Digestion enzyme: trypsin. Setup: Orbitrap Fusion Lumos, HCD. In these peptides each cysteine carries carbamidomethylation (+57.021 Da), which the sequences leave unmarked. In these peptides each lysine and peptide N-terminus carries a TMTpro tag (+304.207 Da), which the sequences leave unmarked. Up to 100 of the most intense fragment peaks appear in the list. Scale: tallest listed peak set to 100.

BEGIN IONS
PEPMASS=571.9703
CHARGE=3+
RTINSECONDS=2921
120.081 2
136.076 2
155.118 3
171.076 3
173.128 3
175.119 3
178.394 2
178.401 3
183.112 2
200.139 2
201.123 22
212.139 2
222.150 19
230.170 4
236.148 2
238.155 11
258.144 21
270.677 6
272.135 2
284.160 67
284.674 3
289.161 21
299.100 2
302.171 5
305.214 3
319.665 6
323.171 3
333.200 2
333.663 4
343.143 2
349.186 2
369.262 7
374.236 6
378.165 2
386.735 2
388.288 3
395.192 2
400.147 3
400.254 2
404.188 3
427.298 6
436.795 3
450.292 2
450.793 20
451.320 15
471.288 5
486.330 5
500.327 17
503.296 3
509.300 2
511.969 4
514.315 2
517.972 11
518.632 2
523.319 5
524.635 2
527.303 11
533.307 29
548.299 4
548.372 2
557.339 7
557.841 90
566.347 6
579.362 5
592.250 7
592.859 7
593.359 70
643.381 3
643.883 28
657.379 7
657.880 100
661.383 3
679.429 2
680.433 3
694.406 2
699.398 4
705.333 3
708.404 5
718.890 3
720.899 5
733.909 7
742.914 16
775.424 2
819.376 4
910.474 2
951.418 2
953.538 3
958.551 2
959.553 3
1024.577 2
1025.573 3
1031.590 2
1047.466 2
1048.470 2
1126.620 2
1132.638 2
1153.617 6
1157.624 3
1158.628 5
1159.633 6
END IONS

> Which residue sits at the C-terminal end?
Leucine or isoleucine [L/I].

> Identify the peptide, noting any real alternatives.
  KYVDAETS(ph)L (very high)

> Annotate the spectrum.
136.076 [immonium Y]; 201.123 [y2-H3PO4]; 299.100 [y2]; 302.171 [y3-H3PO4]; 305.214 [whole tag]; 369.262 [b1++]; 378.165 [int YVD]; 400.147 [y3]; 450.793 [b2++]; 500.327 [b3++]; 557.841 [b4++]; 593.359 [b5++]; 657.880 [b6++]; 699.398 [b7-H2O++]; 708.404 [b7++]; 742.914 [b8-H3PO4++]

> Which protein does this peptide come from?
Sodium bicarbonate cotransporter 3 (SLC4A7, Q9Y6M7), residues 1206 to 1214.